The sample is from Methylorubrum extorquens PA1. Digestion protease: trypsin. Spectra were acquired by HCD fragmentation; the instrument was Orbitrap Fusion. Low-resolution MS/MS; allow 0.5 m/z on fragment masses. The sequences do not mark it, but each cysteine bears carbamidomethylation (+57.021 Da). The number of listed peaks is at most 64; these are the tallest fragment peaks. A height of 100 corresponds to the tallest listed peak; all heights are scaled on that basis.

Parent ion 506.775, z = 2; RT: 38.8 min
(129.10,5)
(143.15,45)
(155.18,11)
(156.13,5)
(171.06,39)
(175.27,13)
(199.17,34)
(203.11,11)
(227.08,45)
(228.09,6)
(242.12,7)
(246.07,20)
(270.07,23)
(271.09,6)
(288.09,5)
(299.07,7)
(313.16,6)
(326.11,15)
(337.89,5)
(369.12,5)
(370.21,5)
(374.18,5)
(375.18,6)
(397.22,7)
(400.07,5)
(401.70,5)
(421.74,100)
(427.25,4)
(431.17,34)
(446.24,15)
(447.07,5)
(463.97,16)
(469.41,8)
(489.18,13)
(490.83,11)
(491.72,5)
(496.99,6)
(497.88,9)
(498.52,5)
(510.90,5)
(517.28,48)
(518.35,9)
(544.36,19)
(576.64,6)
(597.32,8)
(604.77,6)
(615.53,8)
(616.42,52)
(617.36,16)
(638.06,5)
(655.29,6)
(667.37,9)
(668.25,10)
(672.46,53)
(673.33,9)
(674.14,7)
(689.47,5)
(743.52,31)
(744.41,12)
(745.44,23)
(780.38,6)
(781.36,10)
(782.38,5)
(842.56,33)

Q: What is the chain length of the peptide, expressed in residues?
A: Number of residues: 10.

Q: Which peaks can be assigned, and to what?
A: 143.15: a2, 171.06: b2, 175.27: y1, 246.07: y2, 369.12: a4, 375.18: y3, 397.22: b4, 421.74: y8²⁺, 446.24: y4, 447.07: y4 iso1, 497.88: parent-H2O²⁺, 517.28: y5, 518.35: y5 iso1, 616.42: y6, 617.36: y6 iso1, 745.44: y7, 842.56: y8

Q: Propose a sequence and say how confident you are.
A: GLPEVAAEAR
ID confidence: 99%
Next best: -

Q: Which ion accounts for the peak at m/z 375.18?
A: m/z 375.18 is y3: the last 3 residues (EAR), charge 1+.

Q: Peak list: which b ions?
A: b2 and b4.

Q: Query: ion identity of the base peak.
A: mz=421.74; ion=y8²⁺; description=the last 8 residues (PEVAAEAR), charge 2+